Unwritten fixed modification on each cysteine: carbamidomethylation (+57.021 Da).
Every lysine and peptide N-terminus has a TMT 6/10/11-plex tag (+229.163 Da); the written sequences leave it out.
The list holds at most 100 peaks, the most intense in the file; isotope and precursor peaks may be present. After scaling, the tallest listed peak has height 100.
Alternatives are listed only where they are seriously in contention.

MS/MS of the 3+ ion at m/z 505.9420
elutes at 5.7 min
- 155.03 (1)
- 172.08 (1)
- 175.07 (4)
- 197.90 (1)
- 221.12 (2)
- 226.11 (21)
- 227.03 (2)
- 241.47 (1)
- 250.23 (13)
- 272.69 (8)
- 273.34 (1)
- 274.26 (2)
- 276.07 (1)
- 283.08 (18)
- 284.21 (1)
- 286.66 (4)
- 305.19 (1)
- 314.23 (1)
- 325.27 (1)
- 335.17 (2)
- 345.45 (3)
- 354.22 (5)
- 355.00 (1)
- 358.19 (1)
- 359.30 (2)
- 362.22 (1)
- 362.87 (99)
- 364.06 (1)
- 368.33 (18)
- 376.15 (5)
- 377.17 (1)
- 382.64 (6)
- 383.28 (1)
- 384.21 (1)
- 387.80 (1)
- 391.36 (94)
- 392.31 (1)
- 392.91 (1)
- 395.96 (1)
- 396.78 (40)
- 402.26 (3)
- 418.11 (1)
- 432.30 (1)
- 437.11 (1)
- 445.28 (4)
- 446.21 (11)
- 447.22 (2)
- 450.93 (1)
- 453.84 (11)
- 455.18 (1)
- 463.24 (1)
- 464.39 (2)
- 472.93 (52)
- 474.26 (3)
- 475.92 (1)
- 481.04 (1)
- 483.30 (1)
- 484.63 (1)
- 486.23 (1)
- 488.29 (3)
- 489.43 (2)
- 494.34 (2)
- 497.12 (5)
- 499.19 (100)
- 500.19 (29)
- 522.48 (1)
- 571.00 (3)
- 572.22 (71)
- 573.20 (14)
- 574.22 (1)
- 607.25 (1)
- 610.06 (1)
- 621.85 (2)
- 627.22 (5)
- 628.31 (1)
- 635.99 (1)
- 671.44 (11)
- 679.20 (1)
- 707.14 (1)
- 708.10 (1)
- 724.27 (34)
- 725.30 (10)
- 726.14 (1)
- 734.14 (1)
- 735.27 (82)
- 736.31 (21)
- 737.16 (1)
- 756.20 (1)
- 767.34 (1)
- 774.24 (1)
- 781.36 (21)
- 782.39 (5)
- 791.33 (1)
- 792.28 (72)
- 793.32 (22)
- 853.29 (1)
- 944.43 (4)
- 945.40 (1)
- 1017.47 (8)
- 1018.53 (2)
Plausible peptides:
* QDVYGPQPQVR	near certain, 99%
Mods: only the fixed ones | Precursor mass error: -0.2 ppm | Share of listed intensity explained: 83% | Cleavages seen: 7 of 10 | Protein match: Catenin delta-1 (CTNND1, O60716) | Order not fixed by the main ion series: Q1-V3, Q9-V10
Annotated peaks: {"175.07": "y1", "250.23": "y4++", "362.87": "y6++", "368.33": "b4++", "391.36": "y7++", "396.78": "b5++", "402.26": "y3", "472.93": "y8++", "499.19": "y4", "500.19": "y4 isotope", "572.22": "b3", "573.20": "b3 isotope", "627.22": "y5", "628.31": "y5 isotope", "671.44": "b10++", "724.27": "y6", "725.30": "y6 isotope", "735.27": "b4", "736.31": "b4 isotope", "781.36": "y7", "782.39": "y7 isotope", "792.28": "b5", "793.32": "b5 isotope", "944.43": "y8", "945.40": "y8 isotope", "1017.47": "b7", "1018.53": "b7 isotope"}

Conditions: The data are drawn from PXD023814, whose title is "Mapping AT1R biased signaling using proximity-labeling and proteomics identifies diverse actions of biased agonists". The sample derives from Homo sapiens. Conditions of this sample: material: cells (streptavidin-enriched proximity-labeled proteins); genotype: doxycycline-inducible AT1R-APEX overexpression; extract: biotin-streptavidin enrichment; method: TMT multiplexed labeling, Orbitrap. Protease used: trypsin. These are CID spectra. The fragment scans are low resolution (about ±0.5 m/z).